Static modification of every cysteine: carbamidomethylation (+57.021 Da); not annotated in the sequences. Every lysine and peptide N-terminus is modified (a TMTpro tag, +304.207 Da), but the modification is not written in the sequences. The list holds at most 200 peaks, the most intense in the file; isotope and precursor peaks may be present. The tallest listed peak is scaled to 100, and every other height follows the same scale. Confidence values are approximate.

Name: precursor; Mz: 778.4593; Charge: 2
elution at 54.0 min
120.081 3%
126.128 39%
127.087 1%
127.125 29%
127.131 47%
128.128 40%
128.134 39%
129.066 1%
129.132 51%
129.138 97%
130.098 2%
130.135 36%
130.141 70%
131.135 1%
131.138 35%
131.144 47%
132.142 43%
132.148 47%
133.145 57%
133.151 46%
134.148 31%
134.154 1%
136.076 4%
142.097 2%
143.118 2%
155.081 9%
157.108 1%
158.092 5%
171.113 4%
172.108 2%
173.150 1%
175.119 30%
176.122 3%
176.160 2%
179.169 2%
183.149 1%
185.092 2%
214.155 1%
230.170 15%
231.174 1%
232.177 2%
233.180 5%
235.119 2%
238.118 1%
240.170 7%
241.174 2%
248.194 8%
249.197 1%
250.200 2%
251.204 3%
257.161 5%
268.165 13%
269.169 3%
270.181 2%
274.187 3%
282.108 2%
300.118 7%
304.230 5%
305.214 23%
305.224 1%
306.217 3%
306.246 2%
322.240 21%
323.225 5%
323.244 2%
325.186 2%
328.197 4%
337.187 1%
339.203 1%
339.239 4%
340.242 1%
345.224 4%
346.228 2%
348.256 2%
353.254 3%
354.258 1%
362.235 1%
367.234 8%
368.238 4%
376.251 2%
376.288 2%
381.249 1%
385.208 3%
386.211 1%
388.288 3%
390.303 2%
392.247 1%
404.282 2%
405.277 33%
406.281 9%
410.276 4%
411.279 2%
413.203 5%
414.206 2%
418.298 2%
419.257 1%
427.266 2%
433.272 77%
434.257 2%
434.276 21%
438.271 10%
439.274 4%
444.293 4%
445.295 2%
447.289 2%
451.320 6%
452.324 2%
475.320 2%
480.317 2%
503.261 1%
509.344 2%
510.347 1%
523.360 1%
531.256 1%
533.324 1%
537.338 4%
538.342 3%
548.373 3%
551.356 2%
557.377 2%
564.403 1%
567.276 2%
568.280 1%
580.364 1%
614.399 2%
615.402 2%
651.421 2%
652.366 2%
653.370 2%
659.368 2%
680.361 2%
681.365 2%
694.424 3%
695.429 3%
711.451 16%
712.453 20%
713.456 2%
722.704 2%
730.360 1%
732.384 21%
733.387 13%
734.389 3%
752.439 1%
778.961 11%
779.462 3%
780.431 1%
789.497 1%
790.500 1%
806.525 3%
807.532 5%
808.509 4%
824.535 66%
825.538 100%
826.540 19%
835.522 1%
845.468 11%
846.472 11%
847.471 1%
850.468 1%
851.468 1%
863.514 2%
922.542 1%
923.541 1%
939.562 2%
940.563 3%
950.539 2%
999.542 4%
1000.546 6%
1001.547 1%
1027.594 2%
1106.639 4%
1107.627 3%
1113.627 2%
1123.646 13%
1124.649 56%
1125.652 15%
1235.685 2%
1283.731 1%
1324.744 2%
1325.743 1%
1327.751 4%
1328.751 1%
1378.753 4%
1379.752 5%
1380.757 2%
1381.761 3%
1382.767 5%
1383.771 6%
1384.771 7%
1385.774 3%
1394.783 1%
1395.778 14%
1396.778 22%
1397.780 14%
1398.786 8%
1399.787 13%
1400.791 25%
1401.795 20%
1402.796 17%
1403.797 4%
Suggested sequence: QPSDLPGIVAVR
Conf.: secure, 99%
Alternative assignments: none
Modifications: only the fixed ones | Molecular formula: C63[13C]7H119N17[15N]2O20 | Error: -0.9 ppm | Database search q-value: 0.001 | From protein: Calpain-5 (Capn5, Q8R4C0) | Protein positions: 619-630 | Taxon: Rattus norvegicus | Order taken from the database: P2-S3
Labelled peaks: y1 at 175.119, y2 at 274.187, y3 at 345.224, y4 at 444.293, y5 at 557.377, y6 at 614.399, y7 at 711.451, y8 at 824.535, y9 at 939.562, y11 at 1123.646, b1 at 433.272, b4 at 732.384, b5 at 845.468, b7 at 999.542, y1-H2O at 157.108, y1-NH3 at 158.092, y2-NH3 at 257.161, y3-NH3 at 328.197, y4-NH3 at 427.266, y7-NH3 at 694.424, y9-NH3 at 922.542, a1 at 405.277, internal-LPG at 268.165, internal-GIV at 270.181, internal-PSD-H2O at 282.108, internal-PSD at 300.118, internal-PGIV at 367.234, internal-LPGI at 381.249, internal-PSDL at 413.203, internal-PGIVA at 438.271, internal-PGIVAV at 537.338, internal-PSDLPG at 567.276, cleaved tag at 305.214, reporter at 126.128, reporter at 127.125, reporter at 127.131, reporter at 128.128, reporter at 128.134, reporter at 129.132, reporter at 129.138, reporter at 130.135, reporter at 130.141, reporter at 131.135, reporter at 131.138, reporter at 131.144, reporter at 132.142, reporter at 132.148, reporter at 133.145, reporter at 133.151, reporter at 134.148, reporter at 134.154, y1 iso1 at 176.122, internal-LPG iso1 at 269.169, cleaved tag iso1 at 306.217, y3 iso1 at 346.228, internal-PGIV iso1 at 368.238, a1 iso1 at 406.281, internal-PSDL iso1 at 414.206, b1 iso1 at 434.276, internal-PGIVA iso1 at 439.274, y4 iso1 at 445.295, internal-PGIVAV iso1 at 538.342, y6 iso1 at 615.402, b4 iso1 at 733.387, b4 iso2 at 734.389, b5 iso1 at 846.472, b5 iso2 at 847.471, y9-NH3 iso1 at 923.541

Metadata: Source organism: Rattus norvegicus. Sample conditions: material: whole brain. Digestion: trypsin. The measurements used Orbitrap Fusion as the mass spectrometer and HCD for fragmentation.